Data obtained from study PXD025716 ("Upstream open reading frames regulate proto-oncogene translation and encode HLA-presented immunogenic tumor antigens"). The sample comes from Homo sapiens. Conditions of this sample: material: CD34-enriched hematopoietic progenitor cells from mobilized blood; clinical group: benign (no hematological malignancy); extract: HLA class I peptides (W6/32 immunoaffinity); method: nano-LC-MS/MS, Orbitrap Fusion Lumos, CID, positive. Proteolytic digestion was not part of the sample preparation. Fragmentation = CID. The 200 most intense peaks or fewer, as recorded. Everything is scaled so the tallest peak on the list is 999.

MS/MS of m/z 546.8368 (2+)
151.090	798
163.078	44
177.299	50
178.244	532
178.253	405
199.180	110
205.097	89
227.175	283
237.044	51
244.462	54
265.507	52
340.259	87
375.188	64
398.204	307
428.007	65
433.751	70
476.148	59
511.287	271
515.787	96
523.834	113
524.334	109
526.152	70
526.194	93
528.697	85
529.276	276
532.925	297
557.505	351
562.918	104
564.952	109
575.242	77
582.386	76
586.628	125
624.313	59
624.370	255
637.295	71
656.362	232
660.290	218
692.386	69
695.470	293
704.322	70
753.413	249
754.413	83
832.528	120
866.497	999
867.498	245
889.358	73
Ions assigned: 398.204 y3+ +HEI, 511.287 y4+ +L, 624.370 y5+ +I, 753.413 y6+ +E, 866.497 y7+ +L, 433.751 y7++, 227.175 b2+ +LL, 340.259 b3+ +L, 582.386 b5+ +EI, 695.470 b6+ +L, 832.528 b7+ +H, 199.180 a2+, 754.413 y6+ isotope, 867.498 y7+ isotope
Peptide: LLLEILHEI
Probability: 99%
Chemical formula: C52H89N11O14; Intensity explained: 41%; Bond coverage: 6 of 8; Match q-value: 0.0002; Protein: ERO1-like protein alpha (ERO1A, Q96HE7); Location: 343-351; Organism: Homo sapiens; Neutral mass: 1091.659 Da; Order taken from the database: E8-I9